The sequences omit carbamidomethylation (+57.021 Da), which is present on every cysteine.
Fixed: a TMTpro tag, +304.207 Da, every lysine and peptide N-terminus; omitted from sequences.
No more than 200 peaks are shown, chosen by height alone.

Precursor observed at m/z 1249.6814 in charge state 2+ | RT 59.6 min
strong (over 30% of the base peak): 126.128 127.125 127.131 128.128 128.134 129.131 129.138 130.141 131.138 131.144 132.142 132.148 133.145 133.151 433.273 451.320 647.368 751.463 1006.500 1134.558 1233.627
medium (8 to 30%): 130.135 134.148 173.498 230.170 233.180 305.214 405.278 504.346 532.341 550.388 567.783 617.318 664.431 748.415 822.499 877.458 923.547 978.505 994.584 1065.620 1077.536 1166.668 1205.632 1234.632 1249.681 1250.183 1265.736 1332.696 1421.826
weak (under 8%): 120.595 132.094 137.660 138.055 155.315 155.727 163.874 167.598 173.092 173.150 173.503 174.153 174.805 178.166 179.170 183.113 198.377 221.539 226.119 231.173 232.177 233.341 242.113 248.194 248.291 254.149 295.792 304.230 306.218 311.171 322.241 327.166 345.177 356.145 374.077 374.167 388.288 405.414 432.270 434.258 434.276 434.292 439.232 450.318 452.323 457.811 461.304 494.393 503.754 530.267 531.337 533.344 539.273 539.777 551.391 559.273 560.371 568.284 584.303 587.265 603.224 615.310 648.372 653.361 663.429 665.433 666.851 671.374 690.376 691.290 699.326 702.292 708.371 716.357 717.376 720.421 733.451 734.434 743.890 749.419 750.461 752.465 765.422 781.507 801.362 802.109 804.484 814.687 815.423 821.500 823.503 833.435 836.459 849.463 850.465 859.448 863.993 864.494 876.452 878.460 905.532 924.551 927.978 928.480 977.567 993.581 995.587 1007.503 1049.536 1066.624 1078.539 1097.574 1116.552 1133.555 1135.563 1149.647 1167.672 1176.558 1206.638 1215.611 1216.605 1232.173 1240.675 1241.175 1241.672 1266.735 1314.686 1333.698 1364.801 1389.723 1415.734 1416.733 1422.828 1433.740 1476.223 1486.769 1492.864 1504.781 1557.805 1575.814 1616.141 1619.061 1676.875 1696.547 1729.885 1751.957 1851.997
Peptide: QVDTEEAGVVTAATASNVK [99%]
Modified residues: only the fixed ones; Elemental formula: C94[13C]14H182N24[15N]4O38; Monoisotopic mass: 2497.3521 Da; Mass error: -1.5 ppm; Explained intensity: 88%; Bond coverage: 18 of 18; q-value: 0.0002; Protein match: PC4 and SFRS1-interacting protein (Psip1, Q812D1); Position in protein: 156-174; Organism: Rattus norvegicus
Matched peaks: reporter = 126.128, reporter = 127.125, reporter = 127.131, reporter = 128.128, reporter = 128.134, reporter = 129.131, reporter = 129.138, reporter = 130.135, reporter = 130.141, reporter = 131.138, reporter = 131.144, reporter = 132.142, reporter = 132.148, reporter = 133.145, reporter = 133.151, reporter = 134.148, int(TA) = 173.092, cleaved tag = 305.214, cleaved tag M+1 = 306.218, int(TAAT) = 345.177, int(TASN) = 374.167, a1+ = 405.278, b1+ = 433.273, b1+ M+1 = 434.276, y1-NH3+ = 434.292, y1+ = 451.320, y1+ M+1 = 452.323, a2+ = 504.346, b2+ = 532.341, b2+ M+1 = 533.344, y2+ = 550.388, y2+ M+1 = 551.391, b3+ = 647.368, b3+ M+1 = 648.372, y3+ = 664.431, y3+ M+1 = 665.433, a4+ = 720.421, y4-H2O+ = 733.451, y4-NH3+ = 734.434, b4+ = 748.415, b4+ M+1 = 749.419, y4+ = 751.463, y4+ M+1 = 752.465, y5-H2O+ = 804.484, y5+ = 822.499, y5+ M+1 = 823.503, a5+ = 849.463, a5+ M+1 = 850.465, b5-H2O+ = 859.448, b5+ = 877.458, b5+ M+1 = 878.460, y6-H2O+ = 905.532, y6+ = 923.547, y6+ M+1 = 924.551, y7-NH3+ = 977.567, a6+ = 978.505, y7+ = 994.584, y7+ M+1 = 995.587, b6+ = 1006.500, b6+ M+1 = 1007.503, a7+ = 1049.536, y8+ = 1065.620, y8+ M+1 = 1066.624, b7+ = 1077.536, b7+ M+1 = 1078.539, b8-H2O+ = 1116.552, b8+ = 1134.558, b8+ M+1 = 1135.563, y9-NH3+ = 1149.647, y9+ = 1166.668, y9+ M+1 = 1167.672, a9+ = 1205.632, a9+ M+1 = 1206.638, b9-H2O+ = 1215.611, b9-H2O+ M+1 = 1216.605, b9+ = 1233.627, b9+ M+1 = 1234.632, p-H2O++ = 1240.675, p-H2O++ M+1 = 1241.175, p-H2O++ M+2 = 1241.672, p++ = 1249.681, p++ M+1 = 1250.183, y10+ = 1265.736, y10+ M+1 = 1266.735, b10-H2O+ = 1314.686, b10+ = 1332.696, b10+ M+1 = 1333.698, y11+ = 1364.801, b11-H2O+ = 1415.734, b11-H2O+ M+1 = 1416.733, y12+ = 1421.826, y12+ M+1 = 1422.828, b11+ = 1433.740, b12-H2O+ = 1486.769, y13+ = 1492.864, b12+ = 1504.781, b13-H2O+ = 1557.805, b13+ = 1575.814, b14+ = 1676.875, b15-H2O+ = 1729.885, y16+ = 1851.997

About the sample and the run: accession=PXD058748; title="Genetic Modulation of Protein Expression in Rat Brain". Biological source: Rattus norvegicus. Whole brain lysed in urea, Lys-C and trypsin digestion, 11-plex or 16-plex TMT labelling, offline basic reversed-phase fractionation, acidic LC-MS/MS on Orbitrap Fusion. Protein cleavage by trypsin. Setup: Orbitrap Fusion, HCD.